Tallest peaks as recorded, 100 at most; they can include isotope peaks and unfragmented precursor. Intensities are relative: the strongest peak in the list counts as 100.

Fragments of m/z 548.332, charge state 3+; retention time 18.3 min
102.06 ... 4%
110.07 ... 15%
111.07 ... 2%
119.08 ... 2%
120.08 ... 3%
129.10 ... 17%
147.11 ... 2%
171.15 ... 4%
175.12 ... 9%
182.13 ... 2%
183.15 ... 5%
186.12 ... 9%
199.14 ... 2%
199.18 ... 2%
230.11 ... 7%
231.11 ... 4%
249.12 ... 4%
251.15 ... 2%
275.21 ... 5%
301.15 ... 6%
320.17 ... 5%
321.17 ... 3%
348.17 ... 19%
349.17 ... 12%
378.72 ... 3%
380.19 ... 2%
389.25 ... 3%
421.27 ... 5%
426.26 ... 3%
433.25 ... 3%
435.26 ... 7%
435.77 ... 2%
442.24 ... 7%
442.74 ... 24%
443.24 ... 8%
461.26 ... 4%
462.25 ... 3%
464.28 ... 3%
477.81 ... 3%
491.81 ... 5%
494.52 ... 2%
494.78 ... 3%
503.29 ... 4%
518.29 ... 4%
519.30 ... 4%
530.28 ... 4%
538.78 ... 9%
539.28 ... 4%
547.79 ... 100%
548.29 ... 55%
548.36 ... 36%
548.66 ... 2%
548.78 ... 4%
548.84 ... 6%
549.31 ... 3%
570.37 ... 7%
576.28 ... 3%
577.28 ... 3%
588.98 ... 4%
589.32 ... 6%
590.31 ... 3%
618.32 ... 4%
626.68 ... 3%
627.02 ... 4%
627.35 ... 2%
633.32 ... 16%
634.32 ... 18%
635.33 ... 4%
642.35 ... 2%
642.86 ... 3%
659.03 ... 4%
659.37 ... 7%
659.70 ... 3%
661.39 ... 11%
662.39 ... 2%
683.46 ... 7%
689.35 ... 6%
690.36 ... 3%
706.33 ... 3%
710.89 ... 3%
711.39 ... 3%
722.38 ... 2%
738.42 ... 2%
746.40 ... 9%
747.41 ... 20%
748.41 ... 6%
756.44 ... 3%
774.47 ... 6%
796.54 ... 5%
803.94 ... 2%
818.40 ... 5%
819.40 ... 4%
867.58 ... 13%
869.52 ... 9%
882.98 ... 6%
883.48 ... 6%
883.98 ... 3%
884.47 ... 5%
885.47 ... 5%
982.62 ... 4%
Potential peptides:
1. KVRVDGTLLLSADKK: probable
Molecular formula: C72H131N21O22
Bond coverage: 5 of 14
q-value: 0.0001
Organism: Akkermansia muciniphila
Measured neutral mass: 1641.974 Da
Order not shown by the fragments: K1-T7, L10-D13
Interpreted peaks: 129.10 is y1-H2O | 147.11 is y1 | 275.21 is y2 | 378.72 is b7++ | 426.26 is b8-H2O++ | 435.26 is b8++ | 435.77 is b8++ isotope | 491.81 is b9++ | 661.39 is y6 | 662.39 is y6 isotope | 738.42 is b7-H2O | 756.44 is b7 | 774.47 is y7 | 869.52 is b8
Another precursor seems to contribute: TQAILPLRGK, 2+, precursor 548.85. Ions: 230.11 is b2 | 301.15 is b3 | 570.37 is y5 | 683.46 is y6 | 796.54 is y7 | 867.58 is y8

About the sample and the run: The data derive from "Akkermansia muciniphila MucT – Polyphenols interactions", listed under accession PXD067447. Source species: Akkermansia muciniphila ATCC BAA-835. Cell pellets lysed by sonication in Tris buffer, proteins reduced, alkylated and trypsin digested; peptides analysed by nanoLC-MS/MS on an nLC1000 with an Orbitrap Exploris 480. Recorded for this sample: strain: MucT (ATCC BAA-835); material: cells; medium: basal medium; treatment: vehicle control; time: 12 h. Proteins were cut into peptides with trypsin. Fragment spectra were generated by HCD and measured on Orbitrap Exploris 480.